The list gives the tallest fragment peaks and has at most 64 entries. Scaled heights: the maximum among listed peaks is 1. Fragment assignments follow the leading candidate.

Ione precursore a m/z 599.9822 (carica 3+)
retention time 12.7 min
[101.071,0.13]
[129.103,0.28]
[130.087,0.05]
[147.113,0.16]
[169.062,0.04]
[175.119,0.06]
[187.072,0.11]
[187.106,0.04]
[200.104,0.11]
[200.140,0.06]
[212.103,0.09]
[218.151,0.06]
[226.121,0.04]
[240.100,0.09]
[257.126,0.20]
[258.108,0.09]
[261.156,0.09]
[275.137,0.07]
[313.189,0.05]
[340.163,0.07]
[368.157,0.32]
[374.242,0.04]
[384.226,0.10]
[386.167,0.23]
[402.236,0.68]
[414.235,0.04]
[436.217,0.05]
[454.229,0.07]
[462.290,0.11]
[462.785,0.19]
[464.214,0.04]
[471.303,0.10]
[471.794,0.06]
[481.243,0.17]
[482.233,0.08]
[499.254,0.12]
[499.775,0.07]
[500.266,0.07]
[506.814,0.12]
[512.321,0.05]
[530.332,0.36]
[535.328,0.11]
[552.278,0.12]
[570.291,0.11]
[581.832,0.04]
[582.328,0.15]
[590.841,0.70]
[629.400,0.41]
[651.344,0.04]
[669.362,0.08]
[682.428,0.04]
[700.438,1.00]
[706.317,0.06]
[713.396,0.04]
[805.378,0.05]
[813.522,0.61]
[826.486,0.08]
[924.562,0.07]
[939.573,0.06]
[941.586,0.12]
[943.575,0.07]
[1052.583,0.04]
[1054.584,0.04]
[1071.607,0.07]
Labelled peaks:
- y(1), 147.113
- b(6), 706.317
- b(7), 805.378
- y(1)-18, 129.103
- y(1)-17, 130.087
Best match: RSDEAFVVEAAHKNPK, tentative
Measured neutral mass: 1796.925 Da

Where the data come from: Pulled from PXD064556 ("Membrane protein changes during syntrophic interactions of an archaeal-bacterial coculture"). The study covers Nitratidesulfovibrio vulgaris str. Hildenborough and Methanococcus maripaludis S2. enzyme=trypsin. Recorded with HCD fragmentation (instrument: Orbitrap Exploris 480).